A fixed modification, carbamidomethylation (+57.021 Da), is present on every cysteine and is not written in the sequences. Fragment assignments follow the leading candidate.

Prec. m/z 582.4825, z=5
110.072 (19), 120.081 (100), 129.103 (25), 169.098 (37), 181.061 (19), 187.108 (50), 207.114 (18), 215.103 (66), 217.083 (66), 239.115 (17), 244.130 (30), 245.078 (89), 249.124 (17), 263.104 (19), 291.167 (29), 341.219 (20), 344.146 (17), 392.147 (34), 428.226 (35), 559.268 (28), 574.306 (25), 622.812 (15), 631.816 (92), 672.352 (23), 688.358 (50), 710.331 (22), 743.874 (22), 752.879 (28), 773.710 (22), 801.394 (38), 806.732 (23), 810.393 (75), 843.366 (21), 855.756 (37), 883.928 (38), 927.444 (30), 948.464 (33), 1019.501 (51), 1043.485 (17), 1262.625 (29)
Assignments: y3 +SGK (291.167), y4 +H (428.226), y5 +M (559.268), y6 +L (672.352), y7 +E (801.394), y8 +F (948.464), y9 +A (1019.501), y10^2 +K (574.306), y11 +N(deam) (1262.625), y11^2 (631.816), y12^2 +I (688.358), y13^2 +E (752.879), y14^2 +D (810.393), y15^2 +F (883.928), y16^2 +S (927.444), y20^3 (773.710), y21^3 +V (806.732), y22^3 +F (855.756), b2 +VD (215.103), b3 +E (344.146), y1-18 (129.103), y11-18^2 (622.812), y13-18^2 (743.874), a2 (187.108), DE-28 internal (217.083), TH internal (239.115), N(deam)K internal (244.130), DE internal (245.078), FD internal (263.104), DEF internal (392.147), imm H (110.072), imm F (120.081)
Putative IDs: {"VDEFVTHNLSFDEIN(deam)KAFELMHSGK": "99%"}
Modified residues: deamidation on N15; Calculated monoisotopic mass: 2907.3749 Da; Error: +0.4 ppm; Bonds covered: 18 of 24; Protein's organism: Homo sapiens; Residues the ladder does not order: V1-D2, T6-L9, S23-K25

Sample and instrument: The biological source of the sample is Homo sapiens. Enzyme used for proteolysis: trypsin. The method of fragmentation was HCD.